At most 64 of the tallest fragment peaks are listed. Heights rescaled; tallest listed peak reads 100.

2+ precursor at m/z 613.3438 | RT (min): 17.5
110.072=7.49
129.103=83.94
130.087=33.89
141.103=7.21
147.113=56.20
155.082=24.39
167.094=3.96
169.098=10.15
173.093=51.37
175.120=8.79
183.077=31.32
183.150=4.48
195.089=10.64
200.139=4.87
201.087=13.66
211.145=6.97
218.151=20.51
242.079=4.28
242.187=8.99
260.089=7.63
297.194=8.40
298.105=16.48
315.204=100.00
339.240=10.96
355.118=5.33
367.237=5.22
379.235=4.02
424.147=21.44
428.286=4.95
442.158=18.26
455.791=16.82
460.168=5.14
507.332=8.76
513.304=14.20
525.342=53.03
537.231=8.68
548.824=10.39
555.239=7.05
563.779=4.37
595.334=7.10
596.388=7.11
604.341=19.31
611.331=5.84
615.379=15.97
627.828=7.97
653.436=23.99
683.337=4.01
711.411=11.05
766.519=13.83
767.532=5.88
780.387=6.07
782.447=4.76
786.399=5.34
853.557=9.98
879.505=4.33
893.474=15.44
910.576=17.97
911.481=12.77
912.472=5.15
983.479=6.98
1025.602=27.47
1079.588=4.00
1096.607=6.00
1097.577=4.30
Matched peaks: 147.113: y1, 218.151: y2, 315.204: y3, 428.286: y4, 525.342: y5, 653.436: y6, 766.519: y7, 853.557: y8, 910.576: y9, 455.791: y9++, 1025.602: y10, 513.304: y10++, 548.824: y11++, 201.087: b2, 460.168: b5, 911.481: b9, 129.103: y1-H2O, 130.087: y1-NH3, 200.139: y2-H2O, 297.194: y3-H2O, 183.077: b2-H2O, 298.105: b3-H2O, 442.158: b5-H2O, 555.239: b6-H2O, 683.337: b7-H2O, 780.387: b8-H2O, 893.474: b9-H2O, 173.093: a2, 604.341: precursor-H2O++, 141.103: internal PA-CO, 169.098: internal PA, 183.150: internal PL-CO, 211.145: internal PL, 242.079: internal DGS-H2O, 242.187: internal LK, 260.089: internal DGS, 339.240: internal LKP, 379.235: internal PLPA
Best candidate: EADGSLKPLPAK
Match confidence: 99%
Modified residues: none
Calculated mass: 1224.6714 Da
Precursor mass error: +1.3 ppm
Cleavages seen: 11 of 11
Precursor neutral mass: 1224.673 Da
Residues whose order the peaks leave open: none

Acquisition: Digested with trypsin. Ion dissociation was performed by HCD.